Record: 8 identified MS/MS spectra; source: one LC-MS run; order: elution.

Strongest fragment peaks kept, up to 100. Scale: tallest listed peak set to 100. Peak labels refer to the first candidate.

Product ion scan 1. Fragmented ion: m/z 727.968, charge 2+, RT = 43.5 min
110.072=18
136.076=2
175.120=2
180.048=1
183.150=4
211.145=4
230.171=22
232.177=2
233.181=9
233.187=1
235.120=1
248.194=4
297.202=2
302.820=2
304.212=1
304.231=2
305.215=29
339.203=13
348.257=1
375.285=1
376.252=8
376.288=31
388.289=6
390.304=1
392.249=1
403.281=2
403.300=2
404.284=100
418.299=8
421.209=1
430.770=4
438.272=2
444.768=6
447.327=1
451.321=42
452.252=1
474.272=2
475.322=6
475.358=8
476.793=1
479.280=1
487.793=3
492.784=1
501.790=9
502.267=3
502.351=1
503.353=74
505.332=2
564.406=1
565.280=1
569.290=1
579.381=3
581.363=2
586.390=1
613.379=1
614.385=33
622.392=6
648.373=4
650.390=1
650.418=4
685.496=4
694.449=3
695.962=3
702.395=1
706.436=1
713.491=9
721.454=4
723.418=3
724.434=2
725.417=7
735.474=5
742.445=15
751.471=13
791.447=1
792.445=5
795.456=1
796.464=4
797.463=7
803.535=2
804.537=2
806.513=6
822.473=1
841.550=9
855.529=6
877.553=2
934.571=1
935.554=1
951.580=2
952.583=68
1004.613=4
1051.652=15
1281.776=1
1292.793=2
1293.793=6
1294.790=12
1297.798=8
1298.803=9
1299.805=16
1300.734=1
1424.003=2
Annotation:
m/z 451.32: y(1) +K(tmtpro)
m/z 614.39: y(2) +Y
m/z 742.45: y(3) +Q
m/z 855.53: y(4) +L
m/z 952.58: y(5) +P
m/z 476.79: y(5)^2
m/z 1051.65: y(6) +V
m/z 404.28: b(1) +(tmtpro)-V
m/z 503.35: b(2) +V
m/z 713.49: b(4) +PL
m/z 841.55: b(5) +Q
m/z 1004.61: b(6) +Y
m/z 724.43: y(3)-H2O
m/z 725.42: y(3)-NH3
m/z 935.55: y(5)-NH3
m/z 376.29: a(1)
m/z 475.36: a(2)
m/z 685.50: a(4)
m/z 183.15: internal-PL-CO
m/z 211.15: internal-PL
m/z 339.20: internal-PLQ
m/z 438.27: internal-VPLQ
m/z 502.27: internal-PLQY
m/z 136.08: immonium Y
m/z 305.22: intact tag
Plausible peptides: {"(tmtpro)-VVPLQYK(tmtpro)": "very strong"}
Modified residues: a TMTpro tag on the N-terminus and a TMTpro tag on K7; Backbone bonds with an ion: 6 of 6; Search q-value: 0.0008; Source protein: Beta-galactosidase-1-like protein 2 (Glb1l2, Q3UPY5); Measured neutral mass: 1453.921 Da
Likely co-fragmented peptide: (tmtpro)-AVFLAAQK(tmtpro)/2 at m/z 728.47, with b(2) 475.32, y(2) 579.38, b(3) 622.39, y(3) 650.42, y(4) 721.45, b(4) 735.47, b(5) 806.51, b(6) 877.55

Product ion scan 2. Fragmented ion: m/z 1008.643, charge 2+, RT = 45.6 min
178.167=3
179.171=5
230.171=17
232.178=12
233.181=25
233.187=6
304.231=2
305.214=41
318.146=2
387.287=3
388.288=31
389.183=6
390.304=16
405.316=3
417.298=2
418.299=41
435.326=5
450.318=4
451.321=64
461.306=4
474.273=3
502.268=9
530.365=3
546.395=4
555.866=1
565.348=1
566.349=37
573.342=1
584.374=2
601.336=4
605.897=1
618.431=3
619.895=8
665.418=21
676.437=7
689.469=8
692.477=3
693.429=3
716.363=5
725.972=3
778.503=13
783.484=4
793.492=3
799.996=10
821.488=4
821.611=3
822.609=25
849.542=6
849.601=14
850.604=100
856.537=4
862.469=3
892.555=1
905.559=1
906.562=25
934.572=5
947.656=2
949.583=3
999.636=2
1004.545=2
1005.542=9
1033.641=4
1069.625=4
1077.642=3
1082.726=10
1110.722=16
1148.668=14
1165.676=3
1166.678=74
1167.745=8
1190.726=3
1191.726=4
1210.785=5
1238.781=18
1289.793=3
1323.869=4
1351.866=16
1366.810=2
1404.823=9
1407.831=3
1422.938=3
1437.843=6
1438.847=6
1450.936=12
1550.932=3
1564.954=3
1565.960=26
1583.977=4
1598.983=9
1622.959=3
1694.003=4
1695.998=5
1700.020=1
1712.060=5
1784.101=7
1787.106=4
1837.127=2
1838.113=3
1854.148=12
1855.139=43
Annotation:
m/z 451.32: y(1) +K(tmtpro)
m/z 566.35: y(2) +D
m/z 665.42: y(3) +V
m/z 778.50: y(4) +L
m/z 849.54: y(5) +A
m/z 906.56: y(6) +G
m/z 1069.63: y(7) +Y
m/z 1166.68: y(8) +P
m/z 1598.98: y(9) +K(tmtpro)
m/z 800.00: y(9)^2
m/z 418.30: b(1) +(tmtpro)-L
m/z 850.60: b(2) +K(tmtpro)
m/z 947.66: b(3) +P
m/z 1110.72: b(4) +Y
m/z 1167.75: b(5) +G
m/z 584.37: b(5)^2
m/z 1238.78: b(6) +A
m/z 619.90: b(6)^2
m/z 1351.87: b(7) +L
m/z 676.44: b(7)^2
m/z 1450.94: b(8) +V
m/z 725.97: b(8)^2
m/z 1565.96: b(9) +D
m/z 783.48: b(9)^2
m/z 1148.67: y(8)-H2O
m/z 390.30: a(1)
m/z 822.61: a(2)
m/z 1082.73: a(4)
m/z 1210.79: a(6)
m/z 1323.87: a(7)
m/z 1422.94: a(8)
m/z 999.64: precursor-H2O^2
m/z 318.15: internal-PYG
m/z 389.18: internal-PYGA
m/z 502.27: internal-PYGAL
m/z 530.37: internal-K(tmtpro)P
m/z 601.34: internal-PYGALV
m/z 693.43: internal-K(tmtpro)PY
m/z 305.21: intact tag
Plausible peptides: {"(tmtpro)-LK(tmtpro)PYGALVDK(tmtpro)": "very strong"}
Modified residues: a TMTpro tag on the N-terminus, a TMTpro tag on K2 and a TMTpro tag on K10; Backbone bonds with an ion: 9 of 9; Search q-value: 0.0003; Source protein: Collagen alpha-1(VI) chain (Col6a1, Q04857); Measured neutral mass: 2015.271 Da

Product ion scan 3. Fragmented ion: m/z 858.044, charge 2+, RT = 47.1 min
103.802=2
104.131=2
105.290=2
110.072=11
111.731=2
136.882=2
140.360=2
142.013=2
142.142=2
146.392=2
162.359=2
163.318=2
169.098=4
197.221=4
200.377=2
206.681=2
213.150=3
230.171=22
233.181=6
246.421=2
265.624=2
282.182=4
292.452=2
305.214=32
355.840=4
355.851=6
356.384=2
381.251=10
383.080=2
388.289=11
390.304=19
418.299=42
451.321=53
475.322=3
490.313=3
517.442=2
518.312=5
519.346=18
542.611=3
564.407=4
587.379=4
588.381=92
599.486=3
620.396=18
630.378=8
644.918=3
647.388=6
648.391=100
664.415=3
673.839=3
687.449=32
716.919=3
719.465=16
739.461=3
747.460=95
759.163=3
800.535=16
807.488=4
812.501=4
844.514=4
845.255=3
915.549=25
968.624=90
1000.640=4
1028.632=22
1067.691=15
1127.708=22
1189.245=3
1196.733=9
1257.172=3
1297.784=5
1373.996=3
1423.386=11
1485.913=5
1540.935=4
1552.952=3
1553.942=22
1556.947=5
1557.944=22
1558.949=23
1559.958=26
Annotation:
m/z 451.32: y(1) +K(tmtpro)
m/z 588.38: y(2) +H
m/z 687.45: y(3) +V
m/z 800.54: y(4) +L
m/z 968.62: y(6) +PA
m/z 1067.69: y(7) +V
m/z 1196.73: y(8) +E
m/z 1297.78: y(9) +T
m/z 418.30: b(1) +(tmtpro)-L
m/z 519.35: b(2) +T
m/z 648.39: b(3) +E
m/z 747.46: b(4) +V
m/z 844.51: b(5) +P
m/z 915.55: b(6) +A
m/z 1028.63: b(7) +L
m/z 1127.71: b(8) +V
m/z 630.38: b(3)-H2O
m/z 390.30: a(1)
m/z 620.40: a(3)
m/z 719.47: a(4)
m/z 1000.64: a(7)
m/z 169.10: internal-PA
m/z 282.18: internal-PAL
m/z 381.25: internal-VPAL
m/z 518.31: internal-PALVH
m/z 110.07: immonium H
m/z 305.21: intact tag
Plausible peptides: {"(tmtpro)-LTEVPALVHK(tmtpro)": "very strong"}
Modified residues: a TMTpro tag on the N-terminus and a TMTpro tag on K10; Backbone bonds with an ion: 9 of 9; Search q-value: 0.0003; Source protein: Pregnancy zone protein (Pzp, Q61838); Measured neutral mass: 1714.073 Da

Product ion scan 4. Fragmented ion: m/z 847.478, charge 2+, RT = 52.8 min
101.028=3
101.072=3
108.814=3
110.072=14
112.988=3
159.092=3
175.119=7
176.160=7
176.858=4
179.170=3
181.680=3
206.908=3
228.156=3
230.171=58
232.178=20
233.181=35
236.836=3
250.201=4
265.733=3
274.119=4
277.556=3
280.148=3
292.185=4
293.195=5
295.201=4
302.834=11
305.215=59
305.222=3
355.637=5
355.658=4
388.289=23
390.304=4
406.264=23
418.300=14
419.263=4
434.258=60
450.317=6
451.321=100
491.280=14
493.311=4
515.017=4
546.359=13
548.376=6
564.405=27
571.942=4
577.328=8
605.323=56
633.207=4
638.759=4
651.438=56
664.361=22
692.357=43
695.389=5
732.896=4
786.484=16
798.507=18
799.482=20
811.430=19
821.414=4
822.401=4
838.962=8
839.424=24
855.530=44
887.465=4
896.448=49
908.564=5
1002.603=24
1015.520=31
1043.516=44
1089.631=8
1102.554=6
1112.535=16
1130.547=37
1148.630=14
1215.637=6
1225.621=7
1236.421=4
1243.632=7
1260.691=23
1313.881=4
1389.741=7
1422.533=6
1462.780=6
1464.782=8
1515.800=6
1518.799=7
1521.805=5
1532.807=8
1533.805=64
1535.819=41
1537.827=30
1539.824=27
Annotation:
m/z 451.32: y(1) +K(tmtpro)
m/z 564.41: y(2) +L
m/z 651.44: y(3) +S
m/z 798.51: y(4) +F
m/z 855.53: y(5) +G
m/z 1002.60: y(6) +F
m/z 1089.63: y(7) +S
m/z 1260.69: y(9) +GN
m/z 434.26: b(1) +(tmtpro)-E
m/z 491.28: b(2) +G
m/z 605.32: b(3) +N
m/z 692.36: b(4) +S
m/z 839.42: b(5) +F
m/z 896.45: b(6) +G
m/z 1043.52: b(7) +F
m/z 1130.55: b(8) +S
m/z 1243.63: b(9) +L
m/z 419.26: y(5)-H2O^2
m/z 821.41: b(5)-H2O
m/z 822.40: b(5)-NH3
m/z 1112.54: b(8)-H2O
m/z 1225.62: b(9)-H2O
m/z 406.26: a(1)
m/z 577.33: a(3)
m/z 664.36: a(4)
m/z 811.43: a(5)
m/z 1015.52: a(7)
m/z 1102.55: a(8)
m/z 1215.64: a(9)
m/z 838.96: precursor-NH3^2
m/z 305.22: intact tag
Plausible peptides: {"(tmtpro)-EGNSFGFSLK(tmtpro)": "very strong"}
Modified residues: a TMTpro tag on the N-terminus and a TMTpro tag on K10; Backbone bonds with an ion: 9 of 9; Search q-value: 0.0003; Source protein: Na(+)/H(+) exchange regulatory cofactor NHE-RF3 (Pdzk1, Q9JIL4); Measured neutral mass: 1692.941 Da

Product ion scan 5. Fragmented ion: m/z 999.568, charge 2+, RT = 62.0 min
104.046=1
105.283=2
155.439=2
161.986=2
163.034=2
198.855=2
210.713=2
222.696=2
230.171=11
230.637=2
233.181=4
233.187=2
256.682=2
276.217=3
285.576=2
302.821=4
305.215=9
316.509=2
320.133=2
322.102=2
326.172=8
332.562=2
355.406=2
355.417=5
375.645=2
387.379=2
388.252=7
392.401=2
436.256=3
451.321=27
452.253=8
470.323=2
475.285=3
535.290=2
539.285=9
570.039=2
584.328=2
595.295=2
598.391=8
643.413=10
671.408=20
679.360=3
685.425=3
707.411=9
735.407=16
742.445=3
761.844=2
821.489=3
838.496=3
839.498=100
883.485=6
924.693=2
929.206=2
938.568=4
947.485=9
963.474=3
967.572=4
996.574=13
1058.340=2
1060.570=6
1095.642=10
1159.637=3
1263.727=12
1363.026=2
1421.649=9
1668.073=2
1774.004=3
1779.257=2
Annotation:
m/z 451.32: y(1) +K(tmtpro)
m/z 598.39: y(2) +F
m/z 685.43: y(3) +S
m/z 742.45: y(4) +G
m/z 839.50: y(5) +P
m/z 938.57: y(6) +V
m/z 1263.73: y(9) +PDL
m/z 452.25: b(1) +(tmtpro)-M(ox)
m/z 539.29: b(2) +S
m/z 735.41: b(4) +PV
m/z 947.49: b(6) +PD
m/z 1060.57: b(7) +L
m/z 1159.64: b(8) +V
m/z 821.49: y(5)-H2O
m/z 475.29: b(2)-CH4SO
m/z 671.41: b(4)-CH4SO
m/z 883.49: b(6)-CH4SO
m/z 996.57: b(7)-CH4SO
m/z 1095.64: b(8)-CH4SO
m/z 707.41: a(4)
m/z 967.57: precursor-CH4SO^2
m/z 326.17: internal-PDL
m/z 305.22: intact tag
Plausible peptides: {"(tmtpro)-M(ox)SPVPDLVPGSFK(tmtpro)": "very strong"}
Modified residues: a TMTpro tag on the N-terminus, oxidation on M1 and a TMTpro tag on K13; Backbone bonds with an ion: 10 of 12; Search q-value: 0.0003; Measured neutral mass: 1997.121 Da

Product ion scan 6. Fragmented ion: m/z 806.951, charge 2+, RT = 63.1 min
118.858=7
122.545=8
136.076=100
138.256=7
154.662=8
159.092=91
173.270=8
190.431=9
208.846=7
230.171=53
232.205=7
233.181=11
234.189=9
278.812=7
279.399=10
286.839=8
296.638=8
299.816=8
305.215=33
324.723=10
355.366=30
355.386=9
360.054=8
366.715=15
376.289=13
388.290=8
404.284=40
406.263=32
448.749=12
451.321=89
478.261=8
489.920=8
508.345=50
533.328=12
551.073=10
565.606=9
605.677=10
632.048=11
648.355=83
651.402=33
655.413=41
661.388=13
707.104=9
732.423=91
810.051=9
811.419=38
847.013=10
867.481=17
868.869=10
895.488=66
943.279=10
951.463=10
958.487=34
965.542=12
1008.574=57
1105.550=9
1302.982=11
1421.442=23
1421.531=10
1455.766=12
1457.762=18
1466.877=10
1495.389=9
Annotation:
m/z 451.32: y(1) +K(tmtpro)
m/z 508.35: y(2) +G
m/z 655.41: y(3) +F
m/z 965.54: y(5) +YF
m/z 404.28: b(1) +(tmtpro)-V
m/z 533.33: b(2) +E
m/z 648.36: b(3) +D
m/z 811.42: b(4) +Y
m/z 958.49: b(5) +F
m/z 1105.55: b(6) +F
m/z 376.29: a(1)
m/z 136.08: immonium Y
m/z 305.22: intact tag
Plausible peptides: {"(tmtpro)-VEDYFFGK(tmtpro)": "very strong"}
Modified residues: a TMTpro tag on the N-terminus and a TMTpro tag on K8; Backbone bonds with an ion: 7 of 7; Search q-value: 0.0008; Measured neutral mass: 1611.887 Da

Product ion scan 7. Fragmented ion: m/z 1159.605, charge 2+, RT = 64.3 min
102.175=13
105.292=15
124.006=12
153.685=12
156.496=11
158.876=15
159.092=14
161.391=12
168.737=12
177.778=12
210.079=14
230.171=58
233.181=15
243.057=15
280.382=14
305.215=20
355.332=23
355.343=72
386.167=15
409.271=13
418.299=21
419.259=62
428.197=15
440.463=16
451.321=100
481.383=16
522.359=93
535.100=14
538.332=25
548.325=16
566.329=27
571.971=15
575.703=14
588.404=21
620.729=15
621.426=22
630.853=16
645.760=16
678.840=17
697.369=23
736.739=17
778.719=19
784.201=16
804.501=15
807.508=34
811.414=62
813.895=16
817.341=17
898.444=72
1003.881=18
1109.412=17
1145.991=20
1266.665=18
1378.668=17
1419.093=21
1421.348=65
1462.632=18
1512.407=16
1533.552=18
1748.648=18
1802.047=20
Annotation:
m/z 451.32: y(1) +K(tmtpro)
m/z 522.36: y(2) +A
m/z 621.43: y(3) +V
m/z 807.51: y(4) +W
m/z 419.26: b(1) +(tmtpro)-N
m/z 566.33: b(2) +F
m/z 697.37: b(3) +M
m/z 811.41: b(4) +N
m/z 898.44: b(5) +S
m/z 1378.67: b(10)-H2O
m/z 538.33: a(2)
m/z 386.17: internal-AQAD
m/z 428.20: internal-PMAQ
m/z 159.09: immonium W
m/z 305.22: intact tag
Plausible peptides: {"(tmtpro)-NFMNSPMAQADWVAK(tmtpro)": "very strong"}
Modified residues: a TMTpro tag on the N-terminus and a TMTpro tag on K15; Backbone bonds with an ion: 9 of 14; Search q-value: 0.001; Source protein: Myosin-11 (Myh11, O08638); Measured neutral mass: 2317.195 Da

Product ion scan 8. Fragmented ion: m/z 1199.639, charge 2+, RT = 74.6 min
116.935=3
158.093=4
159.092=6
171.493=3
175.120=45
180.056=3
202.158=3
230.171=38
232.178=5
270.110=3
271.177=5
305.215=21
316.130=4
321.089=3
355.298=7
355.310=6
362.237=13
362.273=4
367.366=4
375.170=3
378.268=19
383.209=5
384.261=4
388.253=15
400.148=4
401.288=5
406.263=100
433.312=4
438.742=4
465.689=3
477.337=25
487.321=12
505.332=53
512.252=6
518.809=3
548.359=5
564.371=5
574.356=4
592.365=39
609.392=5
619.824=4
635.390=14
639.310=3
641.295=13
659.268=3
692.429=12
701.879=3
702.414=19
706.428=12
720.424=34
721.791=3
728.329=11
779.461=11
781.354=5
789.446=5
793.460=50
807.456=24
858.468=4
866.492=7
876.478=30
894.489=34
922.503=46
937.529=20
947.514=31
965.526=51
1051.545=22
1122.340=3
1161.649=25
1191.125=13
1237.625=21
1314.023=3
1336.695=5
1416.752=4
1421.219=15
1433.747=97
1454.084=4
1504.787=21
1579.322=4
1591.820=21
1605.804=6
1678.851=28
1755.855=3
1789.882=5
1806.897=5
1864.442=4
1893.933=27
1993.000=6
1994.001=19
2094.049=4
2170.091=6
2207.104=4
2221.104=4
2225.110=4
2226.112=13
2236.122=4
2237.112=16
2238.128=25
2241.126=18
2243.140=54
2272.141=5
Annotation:
m/z 175.12: y(1) +R
m/z 401.29: y(3) +LI
m/z 548.36: y(4) +F
m/z 635.39: y(5) +S
m/z 706.43: y(6) +A
m/z 793.46: y(7) +S
m/z 922.50: y(8) +E
m/z 1051.55: y(9) +E
m/z 1237.63: y(10) +W
m/z 1336.70: y(11) +V
m/z 1433.75: y(12) +P
m/z 1504.79: y(13) +A
m/z 1591.82: y(14) +S
m/z 1678.85: y(15) +S
m/z 1806.90: y(16) +Q
m/z 1893.93: y(17) +S
m/z 1993.00: y(18) +V
m/z 406.26: b(1) +(tmtpro)-T
m/z 505.33: b(2) +V
m/z 592.37: b(3) +S
m/z 720.42: b(4) +Q
m/z 807.46: b(5) +S
m/z 894.49: b(6) +S
m/z 965.53: b(7) +A
m/z 1161.65: b(9) +PV
m/z 1605.80: b(12) +WEE
m/z 158.09: y(1)-NH3
m/z 271.18: y(2)-NH3
m/z 384.26: y(3)-NH3
m/z 1789.88: y(16)-NH3
m/z 487.32: b(2)-H2O
m/z 574.36: b(3)-H2O
m/z 702.41: b(4)-H2O
m/z 789.45: b(5)-H2O
m/z 876.48: b(6)-H2O
m/z 947.51: b(7)-H2O
m/z 2094.05: b(17)-NH3
m/z 378.27: a(1)
m/z 477.34: a(2)
m/z 564.37: a(3)
m/z 692.43: a(4)
m/z 779.46: a(5)
m/z 866.49: a(6)
m/z 937.53: a(7)
m/z 1191.13: precursor-NH3^2
m/z 316.13: internal-WE
m/z 383.21: internal-PVW
m/z 512.25: internal-PVWE
m/z 641.30: internal-PVWEE
m/z 728.33: internal-PVWEES
m/z 159.09: immonium W
m/z 305.22: intact tag
Plausible peptides: {"(tmtpro)-TVSQSSAPVWEESASFLIR": "very strong"}
Modified residues: a TMTpro tag on the N-terminus; Backbone bonds with an ion: 17 of 18; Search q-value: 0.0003; Source protein: Extended synaptotagmin-1 (Esyt1, Q3U7R1); Measured neutral mass: 2397.263 Da

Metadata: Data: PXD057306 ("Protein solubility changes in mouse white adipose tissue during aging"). The material is from Mus musculus. The study examines how protein solubility (the insoluble proteome) changes in mouse white adipose tissue with aging. Soluble and insoluble tissue fractions were labeled with 18-plex TMT, pooled into one mix, and analyzed as a series of basic pH reverse phase fractions. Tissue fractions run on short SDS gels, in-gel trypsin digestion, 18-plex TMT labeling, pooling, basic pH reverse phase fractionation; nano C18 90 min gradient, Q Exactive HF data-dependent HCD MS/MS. The sample: run type: fraction series; material: white adipose tissue; fraction: basic pH reverse phase fraction 40. Protease used: trypsin. Spectra from Q Exactive HF, fragmentation method HCD.